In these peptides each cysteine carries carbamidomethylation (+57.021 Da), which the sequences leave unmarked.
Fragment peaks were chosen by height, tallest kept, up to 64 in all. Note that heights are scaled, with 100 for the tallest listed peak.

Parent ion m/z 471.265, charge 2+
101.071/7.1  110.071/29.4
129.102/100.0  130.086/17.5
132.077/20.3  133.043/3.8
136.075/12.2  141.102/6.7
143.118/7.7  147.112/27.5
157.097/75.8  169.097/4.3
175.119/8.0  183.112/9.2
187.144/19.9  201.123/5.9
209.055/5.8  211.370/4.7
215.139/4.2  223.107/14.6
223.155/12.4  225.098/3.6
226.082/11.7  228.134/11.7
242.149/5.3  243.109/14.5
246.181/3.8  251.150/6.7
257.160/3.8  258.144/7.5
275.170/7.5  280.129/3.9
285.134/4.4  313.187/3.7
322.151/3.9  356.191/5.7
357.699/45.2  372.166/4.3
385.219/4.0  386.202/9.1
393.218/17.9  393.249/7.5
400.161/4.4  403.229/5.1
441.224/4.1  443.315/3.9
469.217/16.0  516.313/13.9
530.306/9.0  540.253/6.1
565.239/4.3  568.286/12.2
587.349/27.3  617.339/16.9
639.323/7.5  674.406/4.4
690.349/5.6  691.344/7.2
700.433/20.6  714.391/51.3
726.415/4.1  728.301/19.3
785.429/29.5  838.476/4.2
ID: GVAPSHFVK
Estimated confidence: high
Modifications: none | Matched intensity: 58% | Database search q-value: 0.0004 | Protein match: 40S ribosomal protein S19-like (LOC116295567, A0A6P8HV75) | Position in protein: 87-95 | Observed mass: 940.515 Da
Peak labels:
immonium H	110.071
a2	129.102
y1-NH3	130.086
int AP-CO	141.102
y1	147.112
b2	157.097
int AP	169.097
int SH	225.098
b3	228.134
y2	246.181
int HF	285.134
int PSH	322.151
y6++	357.699
int SHF	372.166
y7++	393.218
y3	393.249
int PSHF	469.217
y4	530.306
int PSHFV	568.286
y5	617.339
y6	714.391
y7	785.429

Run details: Species: Actinia fragacea. Sample details: material: nematocysts; extract: SDT buffer protein extract, trypsin digest. The proteins were cleaved with trypsin. The mass spectrometer was Q Exactive HF.